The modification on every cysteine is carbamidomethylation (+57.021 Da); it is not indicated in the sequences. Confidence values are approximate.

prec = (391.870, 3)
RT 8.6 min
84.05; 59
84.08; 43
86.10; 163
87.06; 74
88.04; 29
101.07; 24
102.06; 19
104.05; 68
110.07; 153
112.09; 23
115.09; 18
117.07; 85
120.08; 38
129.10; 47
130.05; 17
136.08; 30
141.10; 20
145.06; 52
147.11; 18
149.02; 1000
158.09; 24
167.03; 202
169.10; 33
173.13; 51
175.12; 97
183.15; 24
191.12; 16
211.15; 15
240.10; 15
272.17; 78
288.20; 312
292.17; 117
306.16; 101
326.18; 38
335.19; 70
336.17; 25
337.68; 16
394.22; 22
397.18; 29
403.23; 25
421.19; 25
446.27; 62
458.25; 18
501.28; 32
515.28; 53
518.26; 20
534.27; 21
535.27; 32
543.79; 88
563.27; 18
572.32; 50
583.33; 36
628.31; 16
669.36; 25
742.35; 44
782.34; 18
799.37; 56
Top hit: SGNQLRDDLR [very high, 99%]
Modified residues: none | Chemical formula: C46H80N18O18 | Calculated mass: 1172.5898 Da | Backbone bonds with an ion: 9 of 9 | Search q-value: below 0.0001 | Protein match: YtxH domain-containing protein (MXAN_2720, Q1D8T6) | Measured neutral mass: 1172.588 Da | Residues the ladder does not order: none
Peak annotations: 175.12 is y1 | 288.20 is y2 | 403.23 is y3 | 518.26 is y4 | 337.68 is y5^2 | 394.22 is y6^2 | 458.25 is y7^2 | 515.28 is y8^2 | 543.79 is y9^2 | 145.06 is b2 | 158.09 is y1-17 | 535.27 is y9-17^2 | 117.07 is a2 | 84.05 is Imm-Q-17 | 86.10 is Imm-L/I | 87.06 is Imm-N | 88.04 is Imm-D | 101.07 is Imm-Q | 112.09 is Imm-R-17

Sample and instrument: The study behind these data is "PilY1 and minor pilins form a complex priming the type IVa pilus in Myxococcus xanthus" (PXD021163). The sample was sourced from Myxococcus xanthus DK 1622. Digestion of the proteins employed trypsin. The spectra were recorded on Q Exactive.